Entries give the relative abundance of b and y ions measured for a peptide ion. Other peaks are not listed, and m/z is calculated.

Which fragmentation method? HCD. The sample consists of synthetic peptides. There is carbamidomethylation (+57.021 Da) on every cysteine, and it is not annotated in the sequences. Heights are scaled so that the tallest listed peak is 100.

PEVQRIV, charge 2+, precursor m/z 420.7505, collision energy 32
[118.086, 3] [y1]
[227.103, 33] [b2]
[231.170, 1] [y2]
[305.669, 16] [b5^2+]
[326.171, 4] [b3]
[362.211, 3] [b6^2+]
[387.271, 7] [y3]
[454.230, 1] [b4]
[515.330, 31] [y4]
[610.331, 2] [b5]
[614.398, 89] [y5]
[743.441, 100] [y6]

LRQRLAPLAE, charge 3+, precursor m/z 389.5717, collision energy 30
[148.060, 58] [y1]
[219.098, 14] [y2]
[277.680, 4] [b4^2+]
[334.222, 3] [b5^2+]
[369.740, 47] [b6^2+]
[418.267, 26] [b7^2+]
[474.809, 100] [b8^2+]
[510.327, 36] [b9^2+]
[835.526, 2] [b7]
[948.610, 2] [b8]

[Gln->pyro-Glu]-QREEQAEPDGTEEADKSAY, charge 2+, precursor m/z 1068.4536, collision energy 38
[182.081, 8] [y1]
[253.118, 3] [y2]
[268.140, 9] [b2]
[340.150, 1] [y3]
[397.183, 6] [b3]
[468.245, 9] [y4]
[526.226, 20] [b4]
[583.272, 3] [y5]
[654.284, 19] [b5]
[725.321, 20] [b6]
[854.364, 100] [b7]
[942.398, 7] [b17^2+]
[951.417, 3] [b8]
[977.917, 1] [b18^2+]
[1066.444, 58] [b9]
[1123.465, 8] [b10]
[1224.513, 6] [b11]
[1282.543, 3] [y12]
[1353.555, 13] [b12]
[1482.623, 15] [y14]
[1553.635, 4] [b14]
[1668.662, 18] [b15]

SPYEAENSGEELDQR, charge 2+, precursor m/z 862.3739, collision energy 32
[175.119, 11] [y1]
[185.092, 35] [b2]
[303.178, 100] [y2]
[348.155, 33] [b3]
[418.204, 14] [y3]
[477.198, 38] [b4]
[531.289, 14] [y4]
[548.235, 19] [b5]
[624.279, 1] [y11^2+]
[660.331, 17] [y5]
[677.278, 12] [b6]
[770.332, 2] [y13^2+]
[789.374, 8] [y6]
[791.321, 5] [b7]
[818.858, 10] [y14^2+]
[846.395, 37] [y7]
[878.353, 3] [b8]
[933.427, 41] [y8]
[1047.470, 55] [y9]
[1064.417, 2] [b10]
[1176.513, 48] [y10]
[1193.459, 2] [b11]
[1247.550, 69] [y11]
[1376.592, 35] [y12]
[1539.656, 19] [y13]
[1549.629, 1] [b14]

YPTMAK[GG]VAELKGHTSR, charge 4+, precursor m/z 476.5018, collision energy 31
[175.119, 11] [y1]
[261.123, 11] [b2]
[279.143, 5] [y5^2+]
[333.517, 6] [y9^3+]
[343.191, 14] [y6^2+]
[362.171, 4] [b3]
[363.199, 8] [y3]
[399.733, 31] [y7^2+]
[403.697, 7] [b6^2+]
[447.253, 4] [y11^3+]
[464.254, 23] [y8^2+]
[470.932, 7] [y12^3+]
[493.212, 6] [b4]
[499.773, 100] [y9^2+]
[514.612, 7] [y13^3+]
[548.295, 11] [y14^3+]
[549.307, 46] [y10^2+]
[557.279, 49] [y5]
[564.249, 9] [b5]
[580.646, 36] [y15^3+]
[670.376, 9] [y11^2+]
[685.374, 26] [y6]
[705.894, 20] [y12^2+]
[771.414, 20] [y13^2+]
[798.458, 9] [y7]
[806.387, 7] [b6]
[821.938, 11] [y14^2+]
[927.501, 6] [y8]
[998.538, 8] [y9]